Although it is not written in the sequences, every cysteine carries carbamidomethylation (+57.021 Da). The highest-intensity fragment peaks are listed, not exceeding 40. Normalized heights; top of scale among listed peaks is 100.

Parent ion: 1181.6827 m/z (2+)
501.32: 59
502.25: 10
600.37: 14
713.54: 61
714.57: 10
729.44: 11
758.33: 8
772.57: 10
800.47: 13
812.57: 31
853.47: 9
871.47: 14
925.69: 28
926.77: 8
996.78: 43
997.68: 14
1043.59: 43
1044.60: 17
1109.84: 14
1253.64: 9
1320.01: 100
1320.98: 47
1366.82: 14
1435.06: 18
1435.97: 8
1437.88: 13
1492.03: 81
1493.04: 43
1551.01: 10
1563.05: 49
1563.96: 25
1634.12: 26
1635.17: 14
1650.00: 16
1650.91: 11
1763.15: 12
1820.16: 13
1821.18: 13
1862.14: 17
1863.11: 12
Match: LIGVCGEAAGDPLLALVLVGLGVR
Assignment confidence: very high
Modified residues: only the fixed ones | Elemental formula: C106H184N28O30S | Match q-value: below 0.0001 | Precursor neutral mass: 2361.351 Da | Order not shown by the fragments: L1-C5, P12-L13, L18-V19, G20-R24
Identified fragments:
ion	m/z
y5+	501.32
y7+	713.54
y8+	812.57
y9+	925.69
y10+	996.78
y11+	1109.84
y13+	1320.01
y14+	1435.06
y15+	1492.03
y16+	1563.05
y17+	1634.12
y18+	1763.15
y19+	1820.16
b6+	600.37
b7+	729.44
b8+	800.47
b9+	871.47
b11+	1043.59
b13+	1253.64
b14+	1366.82
b15+	1437.88
b16+	1551.01
b17+	1650.00
b19+	1862.14
b9-H2O+	853.47
a8+	772.57
y5+ iso1	502.25
y7+ iso1	714.57
y9+ iso1	926.77
y10+ iso1	997.68
b11+ iso1	1044.60
y13+ iso1	1320.98
y14+ iso1	1435.97
y15+ iso1	1493.04
y16+ iso1	1563.96
y17+ iso1	1635.17
b17+ iso1	1650.91
y19+ iso1	1821.18
b19+ iso1	1863.11

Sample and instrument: The sample comes from Cutibacterium granulosum DSM 20700. Digestion enzyme: trypsin. Tandem mass spectra were obtained on Orbitrap Fusion Lumos by means of CID fragmentation. Expect fragment mass errors of up to 0.5 m/z.